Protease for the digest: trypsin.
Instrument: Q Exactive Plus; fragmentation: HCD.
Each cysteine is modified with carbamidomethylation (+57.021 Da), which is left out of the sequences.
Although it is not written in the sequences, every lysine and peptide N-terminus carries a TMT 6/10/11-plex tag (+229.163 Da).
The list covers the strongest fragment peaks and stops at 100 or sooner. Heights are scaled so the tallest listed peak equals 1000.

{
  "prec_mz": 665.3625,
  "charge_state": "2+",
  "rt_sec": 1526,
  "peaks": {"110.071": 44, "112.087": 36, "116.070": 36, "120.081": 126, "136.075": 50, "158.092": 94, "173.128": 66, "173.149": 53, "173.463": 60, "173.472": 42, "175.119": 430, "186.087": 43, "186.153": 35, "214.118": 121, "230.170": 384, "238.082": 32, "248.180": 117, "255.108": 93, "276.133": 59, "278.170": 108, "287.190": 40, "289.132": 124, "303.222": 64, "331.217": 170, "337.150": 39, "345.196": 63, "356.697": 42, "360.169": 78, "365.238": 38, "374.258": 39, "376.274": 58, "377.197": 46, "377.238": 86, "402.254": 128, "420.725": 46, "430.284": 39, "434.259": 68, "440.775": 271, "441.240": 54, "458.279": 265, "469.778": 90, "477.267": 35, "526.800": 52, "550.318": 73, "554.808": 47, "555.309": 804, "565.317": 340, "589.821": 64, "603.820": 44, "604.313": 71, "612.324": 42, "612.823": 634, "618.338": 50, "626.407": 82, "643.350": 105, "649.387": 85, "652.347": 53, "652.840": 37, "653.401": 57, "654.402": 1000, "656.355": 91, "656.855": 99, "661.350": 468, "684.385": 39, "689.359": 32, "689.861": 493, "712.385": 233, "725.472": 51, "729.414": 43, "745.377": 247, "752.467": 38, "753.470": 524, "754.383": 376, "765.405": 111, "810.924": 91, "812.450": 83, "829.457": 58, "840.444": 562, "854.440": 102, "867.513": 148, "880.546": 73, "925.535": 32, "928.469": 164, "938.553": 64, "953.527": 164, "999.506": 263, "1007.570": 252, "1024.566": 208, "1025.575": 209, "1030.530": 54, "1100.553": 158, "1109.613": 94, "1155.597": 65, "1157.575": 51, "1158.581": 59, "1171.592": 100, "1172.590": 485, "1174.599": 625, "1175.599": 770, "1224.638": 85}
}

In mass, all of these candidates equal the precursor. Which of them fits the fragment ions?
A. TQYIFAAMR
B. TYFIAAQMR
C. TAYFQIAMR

Option: C; peptide: TAYFQIAMR. Tally of matched b and y ions: 7 for A, 6 for B and 14 for C.

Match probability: 99%
Matched peaks: imm. R-NH3 (112.087), imm. F (120.081), imm. Y (136.075), y_1-NH3 (158.092), y_1 (175.119), whole tag (230.170), y_2-NH3 (289.132), a_1 (303.222), b_1 (331.217), y_3-NH3 (360.169), a_2 (374.258), y_3 (377.197), b_2 (402.254), b_3 (565.317), y_5 (618.338), precursor-H2O++ (656.355), precursor-H2O++ 13C (656.855), b_4 (712.385), y_6 (765.405), a_5 (812.450), b_5 (840.444), a_6 (925.535), y_7 (928.469), b_6 (953.527), y_8 (999.506), b_7 (1024.566), b_7 13C (1025.575), b_8 (1155.597)